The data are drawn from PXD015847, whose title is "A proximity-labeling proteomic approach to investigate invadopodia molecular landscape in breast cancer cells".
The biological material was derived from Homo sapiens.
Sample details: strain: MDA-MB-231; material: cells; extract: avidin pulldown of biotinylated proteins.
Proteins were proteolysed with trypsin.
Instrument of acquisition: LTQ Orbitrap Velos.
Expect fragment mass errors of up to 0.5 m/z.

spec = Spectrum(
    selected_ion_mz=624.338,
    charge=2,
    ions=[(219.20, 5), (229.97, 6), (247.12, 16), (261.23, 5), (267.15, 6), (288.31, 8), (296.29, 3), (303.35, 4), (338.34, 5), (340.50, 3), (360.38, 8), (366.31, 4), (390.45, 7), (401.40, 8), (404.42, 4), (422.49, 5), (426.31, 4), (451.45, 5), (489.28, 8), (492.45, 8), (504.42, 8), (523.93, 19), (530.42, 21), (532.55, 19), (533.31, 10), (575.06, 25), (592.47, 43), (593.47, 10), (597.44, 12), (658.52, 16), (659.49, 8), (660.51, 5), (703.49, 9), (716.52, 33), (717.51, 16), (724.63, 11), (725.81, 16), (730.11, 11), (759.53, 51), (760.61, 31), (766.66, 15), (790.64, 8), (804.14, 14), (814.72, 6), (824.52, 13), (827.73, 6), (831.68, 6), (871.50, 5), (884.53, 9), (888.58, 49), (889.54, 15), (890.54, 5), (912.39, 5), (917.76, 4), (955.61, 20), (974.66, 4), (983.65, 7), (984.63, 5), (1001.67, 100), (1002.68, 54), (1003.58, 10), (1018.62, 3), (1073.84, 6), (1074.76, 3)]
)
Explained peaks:
1001.67,y8
1002.68,y8 isotope
759.53,y6
888.58,y7
760.61,y6 isotope
575.06,y9++
530.42,y4
247.12,b2
658.52,y5
889.54,y7 isotope
288.31,y2
401.40,y3
360.38,b3
492.45,y8-H2O++
489.28,b4
659.49,y5 isotope
983.65,y8-H2O
219.20,a2
871.50,y7-NH3
Putative peptide: VM[Oxidation]LETQELLR - 0.99
Mods: oxidation on M2
Backbone bonds with an ion: 8 of 9
From protein: Partitioning defective 3 homolog (PARD3, Q8TEW0)
Location: 1279-1288
Measured neutral mass: 1246.661 Da
Residues whose order the peaks leave open: L9-R10